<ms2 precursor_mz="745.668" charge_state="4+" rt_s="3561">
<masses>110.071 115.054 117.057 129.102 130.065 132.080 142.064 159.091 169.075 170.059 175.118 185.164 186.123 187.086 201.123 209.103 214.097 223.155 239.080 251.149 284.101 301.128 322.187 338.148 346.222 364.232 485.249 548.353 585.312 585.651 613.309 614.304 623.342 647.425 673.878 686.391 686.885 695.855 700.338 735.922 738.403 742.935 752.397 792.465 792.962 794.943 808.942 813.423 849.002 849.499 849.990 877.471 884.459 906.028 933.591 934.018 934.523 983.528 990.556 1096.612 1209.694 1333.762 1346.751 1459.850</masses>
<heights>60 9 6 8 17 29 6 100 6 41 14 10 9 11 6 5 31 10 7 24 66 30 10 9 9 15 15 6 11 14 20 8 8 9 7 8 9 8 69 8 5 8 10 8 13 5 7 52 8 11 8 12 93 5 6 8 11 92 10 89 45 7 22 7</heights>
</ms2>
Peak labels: 175.118 = y1; 322.187 = y2; 485.249 = y3; 613.309 = y4; 700.338 = y5; 813.423 = y6; 884.459 = y7; 983.528 = y8; 1096.612 = y9; 1209.694 = y10; 1346.751 = y11; 673.878 = y11 2+; 1459.850 = y12; 301.128 = b2; 284.101 = b2-NH3; 695.855 = b13-NH3 2+; 752.397 = b14-NH3 2+; 808.942 = b15-NH3 2+; 877.471 = b16-NH3 2+; 934.018 = b17-NH3 2+; 990.556 = b18-NH3 2+; 201.123 = int. SL; 209.103 = int. HA; 223.155 = int. LH-CO; 251.149 = int. LH; 364.232 = int. ILH; 110.071 = imm(H); 159.091 = imm(W); 934.523 = b17-NH3 2+ iso1
Proposed sequence: WNVDSVHAKSLVAILHLLVALSQYFR
Posterior probability: 0.99
Modifications: none
Molecular formula: C140H219N37O35
Monoisotopic mass: 2978.6494 Da
Intensity explained: 71%
Backbone bonds with an ion: 13 of 25

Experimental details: The sample comes from Homo sapiens. Proteins were proteolysed with trypsin. For these spectra the fragmentation method was HCD.